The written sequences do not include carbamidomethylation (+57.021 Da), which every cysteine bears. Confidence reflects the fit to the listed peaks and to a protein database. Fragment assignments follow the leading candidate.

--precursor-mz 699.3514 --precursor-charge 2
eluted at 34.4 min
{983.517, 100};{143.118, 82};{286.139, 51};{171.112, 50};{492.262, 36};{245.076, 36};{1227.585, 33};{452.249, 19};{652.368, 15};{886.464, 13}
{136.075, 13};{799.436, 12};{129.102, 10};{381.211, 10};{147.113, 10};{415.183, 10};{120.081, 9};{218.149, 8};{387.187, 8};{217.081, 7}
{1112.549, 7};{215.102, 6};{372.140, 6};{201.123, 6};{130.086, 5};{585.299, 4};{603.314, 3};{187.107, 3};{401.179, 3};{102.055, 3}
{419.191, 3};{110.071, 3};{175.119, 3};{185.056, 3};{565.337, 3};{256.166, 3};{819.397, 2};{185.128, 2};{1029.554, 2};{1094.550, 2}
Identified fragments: 102.055 -> immonium E | 120.081 -> immonium F | 129.102 -> y1-H2O | 130.086 -> y1-NH3 | 136.075 -> immonium Y | 143.118 -> a2 | 147.113 -> y1 | 171.112 -> b2 | 185.128 -> int(IA) | 187.107 -> int(VD-CO) | 201.123 -> y2-NH3 | 215.102 -> int(VD) | 217.081 -> int(DE-CO) | 218.149 -> y2 | 245.076 -> int(DE) | 286.139 -> b3 | 381.211 -> y3 | 387.187 -> a4 | 415.183 -> b4 | 419.191 -> int(PSFS) | 452.249 -> y4 | 492.262 -> y9++ | 565.337 -> y5 | 603.314 -> int(PSFSIA) | 652.368 -> y6 | 799.436 -> y7 | 886.464 -> y8 | 983.517 -> y9 | 1094.550 -> y10-H2O | 1227.585 -> y11
First choice: AVDEPSFSIAYAK - confident, 99%
Chemical formula: C64H96N14O21
Calculated mass: 1396.6874 Da
Mass error: +0.6 ppm
Intensity explained: 94%
Backbone bonds with an ion: 11 of 12
Measured neutral mass: 1396.688 Da
Stretches of unproven order: A1-V2

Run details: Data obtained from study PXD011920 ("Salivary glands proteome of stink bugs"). Experimental condition: material: salivary glands (mature females); extract: soluble protein, trypsin digest. Enzymatic digestion was performed using trypsin. Recorded on Q Exactive Plus.